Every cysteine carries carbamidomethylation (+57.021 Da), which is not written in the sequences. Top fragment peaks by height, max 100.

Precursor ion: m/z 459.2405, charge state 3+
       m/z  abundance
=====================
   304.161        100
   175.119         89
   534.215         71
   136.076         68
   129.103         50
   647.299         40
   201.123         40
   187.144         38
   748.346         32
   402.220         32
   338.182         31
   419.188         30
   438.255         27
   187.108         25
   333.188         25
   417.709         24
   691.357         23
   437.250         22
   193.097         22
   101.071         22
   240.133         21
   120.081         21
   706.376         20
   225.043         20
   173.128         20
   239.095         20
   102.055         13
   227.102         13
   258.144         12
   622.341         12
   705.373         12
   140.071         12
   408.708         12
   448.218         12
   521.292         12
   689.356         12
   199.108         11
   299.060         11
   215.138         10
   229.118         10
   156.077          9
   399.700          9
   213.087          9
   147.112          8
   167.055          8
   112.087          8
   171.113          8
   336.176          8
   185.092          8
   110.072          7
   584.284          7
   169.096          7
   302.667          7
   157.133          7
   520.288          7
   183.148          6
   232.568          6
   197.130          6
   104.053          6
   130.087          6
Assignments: {"y1": 175.119, "y2": 304.161, "y3": 419.188, "y4": 534.215, "y5": 647.299, "y6": 748.346, "b2": 258.144, "b2-H2O": 240.133, "a1": 102.055, "imm(R-NH3)": 112.087}
Rank 1: EKVASITIDDER
Confidence in the match: firm
Next best: none
Modifications: none | Intensity explained: 34% | Backbone bonds with an ion: 7 of 11 | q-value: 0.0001 | Taxon: Caulobacter vibrioides

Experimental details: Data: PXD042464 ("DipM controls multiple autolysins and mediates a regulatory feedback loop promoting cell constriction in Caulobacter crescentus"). Sample origin: Caulobacter vibrioides. The sample: strain: NA1000 derivative; material: cells; extract: anti-FLAG co-immunoprecipitation after formaldehyde crosslinking. Cleaved with trypsin. For these measurements the instrument was Q Exactive Plus and fragmentation was done by HCD.